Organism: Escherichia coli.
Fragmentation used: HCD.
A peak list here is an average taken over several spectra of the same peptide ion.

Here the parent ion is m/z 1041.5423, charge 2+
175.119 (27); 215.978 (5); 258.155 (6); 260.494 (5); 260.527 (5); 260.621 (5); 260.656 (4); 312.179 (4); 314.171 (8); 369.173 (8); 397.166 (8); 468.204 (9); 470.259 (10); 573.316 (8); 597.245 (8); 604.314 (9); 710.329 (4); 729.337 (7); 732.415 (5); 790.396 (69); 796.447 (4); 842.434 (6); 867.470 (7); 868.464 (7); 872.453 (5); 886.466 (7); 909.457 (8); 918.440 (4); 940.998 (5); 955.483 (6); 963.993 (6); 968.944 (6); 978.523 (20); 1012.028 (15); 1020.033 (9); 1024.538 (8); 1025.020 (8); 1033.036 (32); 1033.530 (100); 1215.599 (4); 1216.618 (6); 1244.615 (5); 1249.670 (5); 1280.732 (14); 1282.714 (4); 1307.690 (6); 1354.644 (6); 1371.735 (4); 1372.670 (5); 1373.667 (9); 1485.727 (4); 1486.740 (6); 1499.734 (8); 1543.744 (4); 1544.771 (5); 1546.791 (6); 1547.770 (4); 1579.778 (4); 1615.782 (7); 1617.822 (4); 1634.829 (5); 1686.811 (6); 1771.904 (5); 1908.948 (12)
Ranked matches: {"RITVNPGEGLSLQMHHHR": "60%"}
Fragment ions:
  175.119 y1
  312.179 y2
  867.470 b8
  868.464 b8 13C
  1033.036 prec-NH3++
  1215.599 y10
  1216.618 y10 13C
  1615.782 b15-H2O
  1908.948 y17-NH3